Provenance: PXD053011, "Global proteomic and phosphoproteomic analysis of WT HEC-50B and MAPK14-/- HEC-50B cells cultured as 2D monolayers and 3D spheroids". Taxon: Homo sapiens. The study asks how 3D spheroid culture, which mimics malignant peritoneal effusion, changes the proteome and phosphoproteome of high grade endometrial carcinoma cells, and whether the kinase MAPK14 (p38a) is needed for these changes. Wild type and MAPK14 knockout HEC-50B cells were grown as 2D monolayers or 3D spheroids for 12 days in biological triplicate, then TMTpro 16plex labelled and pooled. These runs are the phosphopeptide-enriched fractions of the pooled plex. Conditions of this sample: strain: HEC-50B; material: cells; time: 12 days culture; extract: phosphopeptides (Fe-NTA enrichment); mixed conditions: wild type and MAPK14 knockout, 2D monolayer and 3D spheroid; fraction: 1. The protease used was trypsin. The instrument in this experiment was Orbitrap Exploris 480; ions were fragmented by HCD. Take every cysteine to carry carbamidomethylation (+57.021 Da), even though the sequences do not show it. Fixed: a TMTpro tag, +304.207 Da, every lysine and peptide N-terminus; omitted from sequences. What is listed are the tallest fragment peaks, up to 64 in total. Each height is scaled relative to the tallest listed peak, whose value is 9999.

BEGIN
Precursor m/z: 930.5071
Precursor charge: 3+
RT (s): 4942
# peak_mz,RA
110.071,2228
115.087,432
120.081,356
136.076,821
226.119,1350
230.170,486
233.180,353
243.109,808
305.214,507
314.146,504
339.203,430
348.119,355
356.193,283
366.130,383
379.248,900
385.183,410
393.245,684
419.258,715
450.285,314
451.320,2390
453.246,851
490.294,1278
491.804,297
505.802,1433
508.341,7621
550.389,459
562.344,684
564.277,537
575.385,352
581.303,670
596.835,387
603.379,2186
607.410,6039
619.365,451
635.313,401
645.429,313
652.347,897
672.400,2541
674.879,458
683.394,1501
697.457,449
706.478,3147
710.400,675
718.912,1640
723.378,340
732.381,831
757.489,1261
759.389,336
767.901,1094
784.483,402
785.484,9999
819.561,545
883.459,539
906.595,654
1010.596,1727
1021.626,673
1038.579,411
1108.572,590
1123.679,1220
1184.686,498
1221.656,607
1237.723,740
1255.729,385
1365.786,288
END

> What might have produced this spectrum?
NAIS[Phospho]LPQLNQAAYDSLVVGK
Reliability: 0.99
Also possible: none found

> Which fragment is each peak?
785.48 is b5-H3PO4; 508.34 is y2; 607.41 is y3; 706.48 is y4; 672.40 is b4-H3PO4; 451.32 is y1; 603.38 is b3; 1010.60 is b7-H3PO4; 718.91 is y11-H2O²⁺; 226.12 is PQ internal; 490.29 is b2; 1123.68 is b8-H3PO4; 453.25 is PQLN internal; 136.08 is imm(Y); 243.11 is NQ internal; 1237.72 is b9-H3PO4; 419.26 is b1; 1021.63 is y7; 581.30 is PQLNQ internal; 906.60 is y6; 1221.66 is b8; 1108.57 is b7; 819.56 is y5; 883.46 is b5; 305.21 is intact tag; 314.15 is NQA internal; 1184.69 is y8; 619.37 is y9-H2O²⁺; 339.20 is LPQ internal; 385.18 is NQAA internal; 1255.73 is y9; 366.13 is YDS internal; 348.12 is YDS-H2O internal; 575.39 is a3; 1365.79 is b10-H3PO4; 356.19 is QLN internal

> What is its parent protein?
Cdc42 effector protein 1 (CDC42EP1, Q00587), residues 118 to 137.

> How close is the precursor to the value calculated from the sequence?
Expected m/z 930.5080; deviation -1.0 ppm.